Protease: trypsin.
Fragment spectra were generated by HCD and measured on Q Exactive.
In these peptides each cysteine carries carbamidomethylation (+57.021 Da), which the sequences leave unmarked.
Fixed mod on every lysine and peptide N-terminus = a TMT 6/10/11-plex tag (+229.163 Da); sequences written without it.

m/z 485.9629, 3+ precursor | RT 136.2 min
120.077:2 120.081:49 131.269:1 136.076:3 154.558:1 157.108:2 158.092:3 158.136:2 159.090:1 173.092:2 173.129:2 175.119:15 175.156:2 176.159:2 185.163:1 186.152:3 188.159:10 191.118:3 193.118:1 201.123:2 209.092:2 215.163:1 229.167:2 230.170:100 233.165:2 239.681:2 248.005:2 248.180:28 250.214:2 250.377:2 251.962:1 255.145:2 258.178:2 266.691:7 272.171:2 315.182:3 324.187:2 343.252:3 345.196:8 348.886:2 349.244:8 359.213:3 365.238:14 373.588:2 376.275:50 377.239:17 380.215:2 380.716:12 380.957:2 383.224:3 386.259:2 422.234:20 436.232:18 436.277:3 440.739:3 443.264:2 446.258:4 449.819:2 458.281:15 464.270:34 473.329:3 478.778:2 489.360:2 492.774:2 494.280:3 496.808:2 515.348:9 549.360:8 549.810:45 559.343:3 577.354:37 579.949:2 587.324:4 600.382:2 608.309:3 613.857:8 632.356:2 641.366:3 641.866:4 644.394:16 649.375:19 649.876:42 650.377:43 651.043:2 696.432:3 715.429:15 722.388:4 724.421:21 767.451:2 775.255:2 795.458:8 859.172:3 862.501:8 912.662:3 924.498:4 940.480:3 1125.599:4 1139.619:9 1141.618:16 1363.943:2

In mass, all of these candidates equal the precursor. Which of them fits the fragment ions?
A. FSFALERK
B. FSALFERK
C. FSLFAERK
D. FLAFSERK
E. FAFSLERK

C, i.e. FSLFAERK. b and y ions with a match: 7 for A, 7 for B, 9 for C, 5 for D and 5 for E.

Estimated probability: 99%
Peak labels: 376.275 = y1 +K | 266.691 = y2^2+ +R | 496.808 = y6^2+ | 377.239 = b1 +F | 464.270 = b2 +S | 577.354 = b3 +L | 724.421 = b4 +F | 795.458 = b5 +A | 924.498 = b6 +E | 515.348 = y2-17 | 258.178 = y2-17^2+ | 644.394 = y3-17 | 715.429 = y4-17 | 862.501 = y5-17 | 446.258 = b2-18 | 559.343 = b3-18 | 349.244 = a1 | 436.277 = a2 | 549.360 = a3 | 696.432 = a4 | 120.081 = immonium F | 230.170 = cleaved tag